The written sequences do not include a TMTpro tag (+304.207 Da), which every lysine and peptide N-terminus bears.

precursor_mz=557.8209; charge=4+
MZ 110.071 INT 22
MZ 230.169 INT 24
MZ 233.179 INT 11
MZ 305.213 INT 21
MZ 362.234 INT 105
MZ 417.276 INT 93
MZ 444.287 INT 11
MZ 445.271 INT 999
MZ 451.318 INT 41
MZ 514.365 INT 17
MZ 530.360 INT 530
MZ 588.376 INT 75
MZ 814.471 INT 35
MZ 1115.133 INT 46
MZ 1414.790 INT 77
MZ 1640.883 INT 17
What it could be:
1. LTTLRPGGAQDPEHK (confidence 50%)
2. SHDTIRTSVLPEHK (confidence 10%)
The fragments do not clearly separate these candidates.
Measured neutral mass: 2227.254 Da
Marked peaks, assuming the first:
y1	451.318
y2	588.376
y4	814.471
b11	1414.790
b13	1640.883
H immonium	110.071
intact tag	305.213

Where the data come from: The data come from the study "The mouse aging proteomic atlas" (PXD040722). Species of origin: Mus musculus. Recorded for this sample: strain: C57BL/6J; genotype: wild type; mixed in run: ages 6, 15, 24 and 30 months. The digesting enzyme was trypsin. MS used: Orbitrap Fusion Lumos.